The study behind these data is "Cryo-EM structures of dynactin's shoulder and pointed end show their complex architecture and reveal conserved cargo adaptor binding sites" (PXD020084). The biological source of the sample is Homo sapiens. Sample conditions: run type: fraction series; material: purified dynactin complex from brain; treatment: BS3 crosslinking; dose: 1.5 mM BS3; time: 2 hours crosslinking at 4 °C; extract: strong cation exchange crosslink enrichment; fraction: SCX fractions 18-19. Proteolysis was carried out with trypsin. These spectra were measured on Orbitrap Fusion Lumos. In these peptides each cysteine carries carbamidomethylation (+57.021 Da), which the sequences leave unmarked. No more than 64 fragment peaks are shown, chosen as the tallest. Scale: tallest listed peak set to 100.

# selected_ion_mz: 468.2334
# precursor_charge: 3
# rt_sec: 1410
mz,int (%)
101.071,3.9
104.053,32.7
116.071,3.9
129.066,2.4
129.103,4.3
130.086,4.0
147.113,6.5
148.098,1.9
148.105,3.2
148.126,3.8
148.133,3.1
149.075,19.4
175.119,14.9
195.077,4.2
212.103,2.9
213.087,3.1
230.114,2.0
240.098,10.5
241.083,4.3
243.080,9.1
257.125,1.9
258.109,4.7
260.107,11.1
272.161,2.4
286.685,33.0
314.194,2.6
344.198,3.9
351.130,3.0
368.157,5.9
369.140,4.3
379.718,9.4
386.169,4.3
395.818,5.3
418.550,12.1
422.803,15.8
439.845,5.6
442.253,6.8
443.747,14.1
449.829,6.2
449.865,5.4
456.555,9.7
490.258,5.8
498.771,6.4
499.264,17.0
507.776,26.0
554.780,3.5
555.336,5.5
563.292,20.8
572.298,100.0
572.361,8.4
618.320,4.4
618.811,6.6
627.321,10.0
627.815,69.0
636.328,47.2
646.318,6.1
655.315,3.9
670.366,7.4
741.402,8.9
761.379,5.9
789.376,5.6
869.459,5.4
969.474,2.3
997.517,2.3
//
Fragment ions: 175.119 = y1 +R, 572.361 = y4 +LQR, 286.685 = y4++, 344.198 = y5++ +D, 379.718 = y6++ +A, 443.747 = y7++ +Q, 507.776 = y8++ +Q, 572.298 = y9++ +E, 636.328 = y10++ +Q, 260.107 = b2 +MQ, 314.194 = y2-NH3, 442.253 = y3-NH3, 555.336 = y4-NH3, 670.366 = y5-NH3, 741.402 = y6-NH3, 869.459 = y7-NH3, 997.517 = y8-NH3, 498.771 = y8-H2O++, 499.264 = y8-NH3++, 563.292 = y9-H2O++, 627.321 = y10-H2O++, 627.815 = y10-NH3++, 243.080 = b2-NH3, 230.114 = int(QE-CO), 240.098 = int(QE-H2O), 257.125 = int(QQ), 258.109 = int(QE), 368.157 = int(QEQ-H2O), 386.169 = int(QEQ), 101.071 = Q immonium, 104.053 = M immonium
Suggested sequence: MQEQQADLQRR
Certainty: 0.99
Competing matches: n/a
Mods: none; Calculated mass: 1401.6783 Da; Precursor mass error: +0.1 ppm; Source protein: Dynactin subunit 1 (DCTN1, Q14203); Location: 265-275; Taxon: Homo sapiens; Precursor neutral mass: 1401.678 Da; Stretches of unproven order: L8-R10